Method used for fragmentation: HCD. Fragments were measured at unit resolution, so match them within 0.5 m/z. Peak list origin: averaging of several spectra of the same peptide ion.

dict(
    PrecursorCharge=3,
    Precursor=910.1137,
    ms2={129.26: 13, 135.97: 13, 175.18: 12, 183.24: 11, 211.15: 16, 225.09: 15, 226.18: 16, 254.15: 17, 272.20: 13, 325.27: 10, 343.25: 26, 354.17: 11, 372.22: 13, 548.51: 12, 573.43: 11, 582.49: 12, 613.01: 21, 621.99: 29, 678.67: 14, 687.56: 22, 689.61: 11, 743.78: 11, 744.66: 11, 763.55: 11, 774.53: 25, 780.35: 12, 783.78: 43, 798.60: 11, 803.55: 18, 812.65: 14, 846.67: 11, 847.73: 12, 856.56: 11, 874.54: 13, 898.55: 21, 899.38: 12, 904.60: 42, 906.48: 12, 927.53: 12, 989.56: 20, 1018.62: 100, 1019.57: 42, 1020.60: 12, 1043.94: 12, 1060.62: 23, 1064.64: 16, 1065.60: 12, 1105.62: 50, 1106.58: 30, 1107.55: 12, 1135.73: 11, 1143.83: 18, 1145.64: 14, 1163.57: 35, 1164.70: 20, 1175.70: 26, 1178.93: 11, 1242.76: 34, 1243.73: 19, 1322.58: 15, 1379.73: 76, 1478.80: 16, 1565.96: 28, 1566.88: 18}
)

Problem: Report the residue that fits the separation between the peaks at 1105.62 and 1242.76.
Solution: The gap equals 137.14 and corresponds to histidine (H), which has a residue mass of 137.06.

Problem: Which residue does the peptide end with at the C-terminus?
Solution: Arginine (R).

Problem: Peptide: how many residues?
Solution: Length: 23 residues.

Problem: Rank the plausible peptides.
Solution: ENQAAEHFHVPLLHSPFSFTTYR
Confidence in the match: firm, 99%
Other contenders: none

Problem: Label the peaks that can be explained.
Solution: 175.18 y1, 226.18 b2-H2O, 354.17 b3-H2O, 372.22 b3, 582.49 b10++, 621.99 y10++ or b11-H2O++, 678.67 y11++ or b12-H2O++, 687.56 y5 or b12++, 774.53 y6, 780.35 b7, 783.78 y13++, 803.55 b14-H2O++, 812.65 b14++, 927.53 b8, 1018.62 y8, 1019.57 y8 isotope, 1043.94 y17++, 1064.64 b9, 1065.60 b9 isotope, 1105.62 y9, 1106.58 y9 isotope, 1143.83 y19++, 1145.64 b20++ or b10-H2O, 1163.57 b10, 1164.70 b10 isotope, 1242.76 y10, 1243.73 y10 isotope, 1565.96 y13, 1566.88 y13 isotope

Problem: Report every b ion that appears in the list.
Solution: b3, b7, b8, b9, b10 and b14.